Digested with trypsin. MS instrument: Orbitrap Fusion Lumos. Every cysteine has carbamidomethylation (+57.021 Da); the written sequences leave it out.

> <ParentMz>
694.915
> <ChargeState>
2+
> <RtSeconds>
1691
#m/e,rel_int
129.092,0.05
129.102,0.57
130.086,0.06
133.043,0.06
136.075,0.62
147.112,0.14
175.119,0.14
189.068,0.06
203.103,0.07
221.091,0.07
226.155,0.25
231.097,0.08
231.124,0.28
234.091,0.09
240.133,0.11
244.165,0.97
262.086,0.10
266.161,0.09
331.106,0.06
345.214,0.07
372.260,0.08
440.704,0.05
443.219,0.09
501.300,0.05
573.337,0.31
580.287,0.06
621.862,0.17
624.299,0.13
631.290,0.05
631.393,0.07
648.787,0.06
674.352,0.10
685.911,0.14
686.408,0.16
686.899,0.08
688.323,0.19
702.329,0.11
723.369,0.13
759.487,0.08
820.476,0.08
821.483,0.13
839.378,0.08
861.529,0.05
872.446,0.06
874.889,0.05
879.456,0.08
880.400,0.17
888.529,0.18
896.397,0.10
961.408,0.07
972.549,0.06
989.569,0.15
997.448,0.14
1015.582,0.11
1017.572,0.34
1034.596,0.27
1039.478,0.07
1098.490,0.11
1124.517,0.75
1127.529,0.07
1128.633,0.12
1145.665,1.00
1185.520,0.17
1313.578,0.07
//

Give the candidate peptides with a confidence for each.
RLFTLKEEKPK 99%

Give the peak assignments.
129.102 (y1-H2O), 130.086 (y1-NH3), 147.112 (y1), 226.155 (y2-H2O), 244.165 (y2), 372.260 (y3), 501.300 (y4), 573.337 (b9++), 621.862 (b10++), 631.393 (b5), 685.911 (p-H2O++), 686.408 (p-NH3++), 759.487 (b6), 888.529 (b7), 1017.572 (b8), 1128.633 (b9-NH3), 1145.665 (b9)

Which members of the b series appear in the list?
b5, b6, b7, b8, b9 and b10.

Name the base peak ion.
Ion: b9. m/z: 1145.665. Corresponds to the first 9 residues (RLFTLKEEK), charge 1+.

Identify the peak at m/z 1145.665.
m/z 1145.665 is due to b9, that is, the first 9 residues (RLFTLKEEK), charge 1+.